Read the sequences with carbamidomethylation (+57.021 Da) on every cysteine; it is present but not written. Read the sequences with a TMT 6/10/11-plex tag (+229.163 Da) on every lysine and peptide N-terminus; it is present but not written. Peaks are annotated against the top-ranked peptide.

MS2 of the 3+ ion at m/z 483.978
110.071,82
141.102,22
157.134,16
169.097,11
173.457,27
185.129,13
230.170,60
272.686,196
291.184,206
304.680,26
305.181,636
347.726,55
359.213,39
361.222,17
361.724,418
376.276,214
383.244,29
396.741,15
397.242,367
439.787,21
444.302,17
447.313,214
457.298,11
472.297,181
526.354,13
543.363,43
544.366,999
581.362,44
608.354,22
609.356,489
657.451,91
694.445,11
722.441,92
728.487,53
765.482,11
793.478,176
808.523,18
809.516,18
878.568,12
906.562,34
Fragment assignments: 376.276 = y1 | 447.313 = y2 | 544.366 = y3 | 272.686 = y3++ | 657.451 = y4 | 728.487 = y5 | 359.213 = b1 | 472.297 = b2 | 609.356 = b3 | 305.181 = b3++ | 722.441 = b4 | 361.724 = b4++ | 793.478 = b5 | 397.242 = b5++ | 906.562 = b6 | 526.354 = y3-H2O | 444.302 = a2 | 581.362 = a3 | 694.445 = a4 | 765.482 = a5 | 878.568 = a6 | 141.102 = internal PA-CO | 157.134 = internal LA-CO | 169.097 = internal PA | 185.129 = internal LA | 110.071 = Imm-H | 230.170 = tag ion
Possible identities:
#1 ELHLAIPAK (confidence 0.99)
PTMs: only the fixed ones | Calculated mass: 1448.9121 Da | Matched intensity: 90% | Bond coverage: 8 of 8 | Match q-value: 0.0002 | From protein: Izumo sperm-egg fusion protein 4 (IZUMO4, Q1ZYL8) | Protein's organism: Homo sapiens | Neutral mass: 1448.912 Da

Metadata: The sample was obtained from Homo sapiens. Experimental condition: material: sperm from semen; clinical group: normal. The proteins underwent trypsin digestion. Data were collected with HCD fragmentation on Orbitrap Fusion.